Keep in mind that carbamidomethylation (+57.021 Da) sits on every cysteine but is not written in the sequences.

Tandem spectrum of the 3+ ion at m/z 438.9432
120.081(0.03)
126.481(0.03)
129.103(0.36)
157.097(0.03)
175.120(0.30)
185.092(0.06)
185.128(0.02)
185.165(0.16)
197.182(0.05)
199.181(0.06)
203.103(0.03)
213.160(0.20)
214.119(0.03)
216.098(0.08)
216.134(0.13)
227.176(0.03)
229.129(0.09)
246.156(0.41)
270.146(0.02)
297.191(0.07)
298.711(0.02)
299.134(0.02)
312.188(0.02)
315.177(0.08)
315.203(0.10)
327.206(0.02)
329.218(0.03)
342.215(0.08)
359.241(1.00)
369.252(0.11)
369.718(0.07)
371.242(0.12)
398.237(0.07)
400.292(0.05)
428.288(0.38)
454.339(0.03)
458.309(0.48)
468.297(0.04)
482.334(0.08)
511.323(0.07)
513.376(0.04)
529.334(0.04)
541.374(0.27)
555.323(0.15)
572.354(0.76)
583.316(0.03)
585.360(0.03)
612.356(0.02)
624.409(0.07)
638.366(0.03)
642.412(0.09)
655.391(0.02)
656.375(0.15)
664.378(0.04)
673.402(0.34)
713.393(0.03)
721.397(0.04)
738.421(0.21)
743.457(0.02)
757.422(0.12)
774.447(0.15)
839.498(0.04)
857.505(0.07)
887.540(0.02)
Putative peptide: SKVLITTNVLAR (almost certain)
Modifications: none
Chemical formula: C58H107N17O17
Calculated monoisotopic mass: 1313.8031 Da
Mass error: +3.6 ppm
Matched intensity: 79%
Bond coverage: 10 of 11
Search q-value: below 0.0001
From protein: RNA helicase (SMACR_03227, A0A8S8ZZ79)
Species: Sordaria macrospora
Labelled peaks: 359.241 y(3); 572.354 y(5); 458.309 y(4); 246.156 y(2); 428.288 b(4); 673.402 y(6); 175.120 y(1); 541.374 b(5); 213.160 int(VL); 185.165 int(VL-28); 774.447 y(7); 656.375 y(6)-17; 555.323 y(5)-17; 216.134 b(2); 757.422 y(7)-17; 315.203 b(3); 229.129 y(2)-17; 642.412 b(6); 342.215 y(3)-17; 216.098 int(TN); 857.505 b(8); 624.409 b(6)-18; 297.191 b(3)-18; 398.237 int(NVLA); 185.092 int(TT-18); 199.181 int(LI-28); 400.292 a(4); 839.498 b(8)-18; 513.376 a(5); 203.103 int(TT); 454.339 int(KVLI); 214.119 int(NV); 227.176 int(LI); 655.391 y(6)-18; 327.206 int(NVL); 743.457 b(7); 185.128 int(LA); 887.540 y(8)

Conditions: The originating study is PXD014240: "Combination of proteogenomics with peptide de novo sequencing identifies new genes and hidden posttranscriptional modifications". Derived from Sordaria macrospora. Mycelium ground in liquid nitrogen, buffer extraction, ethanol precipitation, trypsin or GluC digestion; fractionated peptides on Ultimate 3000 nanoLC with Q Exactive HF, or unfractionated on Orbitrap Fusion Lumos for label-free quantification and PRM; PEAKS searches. The sample: strain: R19027 (wild type); genotype: wild type; genome: PRJNA391581; material: mycelium; time: 7 days; medium: BMM liquid medium; method: trypsin digestion, pH 8. The digestion used trypsin.